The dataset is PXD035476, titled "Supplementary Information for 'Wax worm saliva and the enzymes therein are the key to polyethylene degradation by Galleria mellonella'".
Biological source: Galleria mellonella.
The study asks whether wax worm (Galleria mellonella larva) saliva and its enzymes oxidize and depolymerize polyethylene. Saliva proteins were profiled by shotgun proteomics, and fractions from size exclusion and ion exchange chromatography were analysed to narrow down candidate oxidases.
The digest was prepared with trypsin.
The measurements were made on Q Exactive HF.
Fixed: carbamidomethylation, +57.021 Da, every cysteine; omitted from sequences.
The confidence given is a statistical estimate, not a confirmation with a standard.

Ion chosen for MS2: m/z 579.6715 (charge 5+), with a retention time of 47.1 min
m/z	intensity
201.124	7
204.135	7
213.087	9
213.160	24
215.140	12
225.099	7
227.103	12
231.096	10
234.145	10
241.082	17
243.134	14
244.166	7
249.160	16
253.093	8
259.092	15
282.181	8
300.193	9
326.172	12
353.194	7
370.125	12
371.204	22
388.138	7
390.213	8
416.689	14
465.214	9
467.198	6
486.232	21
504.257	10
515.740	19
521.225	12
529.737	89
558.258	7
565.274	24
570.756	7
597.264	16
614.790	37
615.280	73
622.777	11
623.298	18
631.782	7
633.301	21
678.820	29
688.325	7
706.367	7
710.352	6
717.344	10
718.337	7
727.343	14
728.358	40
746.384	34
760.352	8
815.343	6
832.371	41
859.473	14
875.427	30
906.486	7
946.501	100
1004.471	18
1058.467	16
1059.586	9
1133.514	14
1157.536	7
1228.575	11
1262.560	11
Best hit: NSQHLHDPEVAQYLEEEFIEDHSK
Match probability: 99%
Other possibilities: none close
Mods: none; Chemical formula: C126H184N34O45; Error: +1.9 ppm; Matched intensity: 67%; Bond coverage: 18 of 23; Residues whose order the peaks leave open: N1-H4, L5-H6, S23-K24
Annotation:
201.124	7	unknown
204.135	7	unknown
213.087	9	internal DP
213.160	24	unknown
215.140	12	internal LE-28
225.099	7	b4-18^2
227.103	12	internal PE
231.096	10	internal EE-28
234.145	10	y2
241.082	17	internal EE-18
243.134	14	internal LE
244.166	7	unknown
249.160	16	unknown
253.093	8	internal HD
259.092	15	internal EE
282.181	8	unknown
300.193	9	unknown
326.172	12	internal PEV
353.194	7	y3-18
370.125	12	internal EEE-18
371.204	22	y3
388.138	7	internal EEE
390.213	8	unknown
416.689	14	b7^2
465.214	9	b8^2
467.198	6	b4
486.232	21	y4
504.257	10	unknown
515.740	19	unknown
521.225	12	b9-17^2
529.737	89	b9^2
558.258	7	y9-18^2
565.274	24	unknown
570.756	7	b10-17^2
597.264	16	y5-18
614.790	37	b11^2
615.280	73	y5
622.777	11	y10-18^2
623.298	18	unknown
631.782	7	y10^2
633.301	21	unknown
678.820	29	b12^2
688.325	7	y11^2
706.367	7	unknown
710.352	6	y6-18
717.344	10	b6
718.337	7	unknown
727.343	14	unknown
728.358	40	y6
746.384	34	unknown
760.352	8	b13^2
815.343	6	b7-17
832.371	41	b7
859.473	14	unknown
875.427	30	y7
906.486	7	unknown
946.501	100	unknown
1004.471	18	y8
1058.467	16	b9
1059.586	9	unknown
1133.514	14	y9
1157.536	7	b10
1228.575	11	b11
1262.560	11	y10